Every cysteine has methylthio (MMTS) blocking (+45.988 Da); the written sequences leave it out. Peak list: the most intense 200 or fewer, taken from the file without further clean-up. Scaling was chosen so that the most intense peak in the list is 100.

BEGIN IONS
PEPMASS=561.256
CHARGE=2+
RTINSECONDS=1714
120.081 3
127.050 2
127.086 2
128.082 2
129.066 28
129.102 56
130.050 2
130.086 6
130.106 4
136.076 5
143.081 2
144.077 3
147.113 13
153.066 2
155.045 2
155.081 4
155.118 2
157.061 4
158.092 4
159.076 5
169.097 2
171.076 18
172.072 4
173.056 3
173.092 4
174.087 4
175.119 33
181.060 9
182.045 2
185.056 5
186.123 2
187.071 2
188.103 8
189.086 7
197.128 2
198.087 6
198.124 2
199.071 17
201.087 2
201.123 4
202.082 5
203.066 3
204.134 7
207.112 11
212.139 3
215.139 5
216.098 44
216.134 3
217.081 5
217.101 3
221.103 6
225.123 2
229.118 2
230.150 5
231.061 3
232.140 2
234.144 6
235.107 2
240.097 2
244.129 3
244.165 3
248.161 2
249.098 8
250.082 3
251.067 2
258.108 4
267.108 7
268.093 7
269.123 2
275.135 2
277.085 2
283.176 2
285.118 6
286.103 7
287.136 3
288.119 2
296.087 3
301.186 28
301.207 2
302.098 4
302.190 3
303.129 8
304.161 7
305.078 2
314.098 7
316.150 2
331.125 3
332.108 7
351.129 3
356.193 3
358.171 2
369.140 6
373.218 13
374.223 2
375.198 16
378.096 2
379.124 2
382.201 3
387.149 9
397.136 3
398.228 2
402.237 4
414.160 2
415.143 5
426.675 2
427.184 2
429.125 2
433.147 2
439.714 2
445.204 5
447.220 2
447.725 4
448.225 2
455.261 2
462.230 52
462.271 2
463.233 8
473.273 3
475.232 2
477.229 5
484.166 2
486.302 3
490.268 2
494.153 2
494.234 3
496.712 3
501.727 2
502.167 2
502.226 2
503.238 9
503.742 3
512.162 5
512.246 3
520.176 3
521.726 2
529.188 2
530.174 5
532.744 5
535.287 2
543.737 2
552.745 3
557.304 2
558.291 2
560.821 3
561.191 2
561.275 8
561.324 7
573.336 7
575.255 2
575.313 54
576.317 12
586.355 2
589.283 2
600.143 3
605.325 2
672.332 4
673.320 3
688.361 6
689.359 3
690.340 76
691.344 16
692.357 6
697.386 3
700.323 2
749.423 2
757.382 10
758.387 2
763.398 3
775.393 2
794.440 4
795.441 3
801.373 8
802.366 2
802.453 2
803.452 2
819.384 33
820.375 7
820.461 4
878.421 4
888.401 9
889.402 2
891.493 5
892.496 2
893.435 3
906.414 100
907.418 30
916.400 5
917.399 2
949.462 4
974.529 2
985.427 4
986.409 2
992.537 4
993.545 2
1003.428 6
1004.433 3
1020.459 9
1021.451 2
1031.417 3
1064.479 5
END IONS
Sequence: TNSEDLSAER (99%)
Molecular formula: C43H72N14O21
Monoisotopic mass: 1120.4996 Da
Peptide ends: one end was not made by the enzyme
Order not shown by the fragments: none
Ion assignments: 175.119 -> y(1), 304.161 -> y(2), 375.198 -> y(3), 462.230 -> y(4), 575.313 -> y(5), 690.340 -> y(6), 819.384 -> y(7), 906.414 -> y(8), 1020.459 -> y(9), 216.098 -> b(2), 303.129 -> b(3), 158.092 -> y(1)-17, 287.136 -> y(2)-17, 358.171 -> y(3)-17, 445.204 -> y(4)-17, 557.304 -> y(5)-18, 558.291 -> y(5)-17, 672.332 -> y(6)-18, 673.320 -> y(6)-17, 801.373 -> y(7)-18, 888.401 -> y(8)-18, 1003.428 -> y(9)-17, 501.727 -> y(9)-18^2, 198.087 -> b(2)-18, 199.071 -> b(2)-17, 285.118 -> b(3)-18, 286.103 -> b(3)-17, 414.160 -> b(4)-18, 415.143 -> b(4)-17, 529.188 -> b(5)-18, 530.174 -> b(5)-17, 188.103 -> a(2), 275.135 -> a(3), 552.745 -> p-17^2, 159.076 -> int(SA), 173.092 -> int(AE-28), 174.087 -> int(NS-28), 189.086 -> int(SE-28), 201.087 -> int(AE), 201.123 -> int(LS), 202.082 -> int(NS), 217.081 -> int(SE), 229.118 -> int(DL), 288.119 -> int(SAE), 314.098 -> int(SED-18), 316.150 -> int(DLS), 331.125 -> int(NSE), 332.108 -> int(SED), 217.101 -> b(2) iso1, 463.233 -> y(4) iso1, 502.226 -> y(9)-18^2 iso1, 576.317 -> y(5) iso1, 691.344 -> y(6) iso1, 889.402 -> y(8)-18 iso1, 907.418 -> y(8) iso1, 1004.433 -> y(9)-17 iso1

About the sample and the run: Sample origin: Marchantia polymorpha. Protease used: trypsin. The fragmentation method was HCD, and the measurements were made on Orbitrap Exploris 480.